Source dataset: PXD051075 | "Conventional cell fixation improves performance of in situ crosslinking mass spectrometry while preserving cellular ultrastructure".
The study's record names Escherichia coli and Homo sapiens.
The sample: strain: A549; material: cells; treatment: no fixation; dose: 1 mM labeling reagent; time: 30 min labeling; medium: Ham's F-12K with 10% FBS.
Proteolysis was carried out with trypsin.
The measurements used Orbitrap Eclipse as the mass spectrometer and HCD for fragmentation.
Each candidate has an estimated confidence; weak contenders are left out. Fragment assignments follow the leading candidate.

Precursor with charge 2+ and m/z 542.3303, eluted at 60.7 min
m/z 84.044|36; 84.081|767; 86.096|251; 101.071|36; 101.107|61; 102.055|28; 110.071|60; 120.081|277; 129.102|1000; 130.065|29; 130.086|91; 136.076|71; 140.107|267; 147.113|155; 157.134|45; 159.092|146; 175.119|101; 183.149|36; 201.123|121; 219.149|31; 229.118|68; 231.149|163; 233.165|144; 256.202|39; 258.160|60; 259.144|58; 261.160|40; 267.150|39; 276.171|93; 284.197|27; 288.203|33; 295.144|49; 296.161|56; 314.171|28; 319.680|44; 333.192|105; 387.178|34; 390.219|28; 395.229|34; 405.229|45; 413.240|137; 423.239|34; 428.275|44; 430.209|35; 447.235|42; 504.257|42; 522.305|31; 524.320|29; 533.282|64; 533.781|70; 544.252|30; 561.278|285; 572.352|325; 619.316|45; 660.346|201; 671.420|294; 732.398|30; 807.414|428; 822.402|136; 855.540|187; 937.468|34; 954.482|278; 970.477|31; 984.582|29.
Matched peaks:
175.119  y1 +R
288.203  y2 +I
572.352  y5 +GQV
671.420  y6 +V
855.540  y7 +K[Propionyl]
428.275  y7++
984.582  y8 +E
229.118  b2 +VE
413.240  b3 +K[Propionyl]
395.229  b3-H2O
390.219  b7-NH3++
201.123  a2
84.044  imm E-H2O
86.096  imm L/I
101.071  imm Q
102.055  imm E
Peptide candidates:
  VEK[Propionyl]VGQVIR - high, 90%
Elemental formula: C48H86N14O14
Error: +1.2 ppm
Bond coverage: 6 of 8
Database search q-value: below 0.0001
Order not shown by the fragments: G5-V7